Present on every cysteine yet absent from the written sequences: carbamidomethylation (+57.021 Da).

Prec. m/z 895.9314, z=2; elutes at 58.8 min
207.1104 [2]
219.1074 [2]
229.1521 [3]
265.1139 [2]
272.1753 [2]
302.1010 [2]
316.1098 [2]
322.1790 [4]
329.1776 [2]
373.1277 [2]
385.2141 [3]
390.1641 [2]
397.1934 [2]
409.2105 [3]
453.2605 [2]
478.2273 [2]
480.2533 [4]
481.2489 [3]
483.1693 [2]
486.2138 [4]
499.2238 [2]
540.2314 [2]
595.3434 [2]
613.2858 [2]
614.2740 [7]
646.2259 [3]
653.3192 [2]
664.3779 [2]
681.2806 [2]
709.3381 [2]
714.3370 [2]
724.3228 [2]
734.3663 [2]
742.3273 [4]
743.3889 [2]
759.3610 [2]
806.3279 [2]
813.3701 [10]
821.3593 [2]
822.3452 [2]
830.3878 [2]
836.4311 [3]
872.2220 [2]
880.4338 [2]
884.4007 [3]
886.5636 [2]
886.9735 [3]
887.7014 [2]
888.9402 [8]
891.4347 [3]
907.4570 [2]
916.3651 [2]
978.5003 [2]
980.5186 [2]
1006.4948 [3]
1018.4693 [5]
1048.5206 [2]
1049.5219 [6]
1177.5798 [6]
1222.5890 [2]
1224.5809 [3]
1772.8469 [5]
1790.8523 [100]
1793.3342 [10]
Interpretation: AGDLEGAQAAQDAIASFR 0.90
Mods: none
Elemental formula: C75H119N23O28
Theoretical neutral mass: 1789.8595 Da
Share of listed intensity explained: 59%
Assignments: 322.1790: y2 | 409.2105: y3 | 480.2533: y4 | 664.3779: y6 | 907.4570: y8 | 978.5003: y9 | 1049.5219: y10 | 1177.5798: y11 | 653.3192: y13++ | 486.2138: b5 | 614.2740: b7 | 742.3273: b8 | 813.3701: b9 | 884.4007: b10 | 481.2489: y9-NH3++ | 709.3381: y14-NH3++ | 724.3228: b8-H2O | 714.3370: a8 | 1790.8523: parent

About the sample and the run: The proteins were cleaved with trypsin.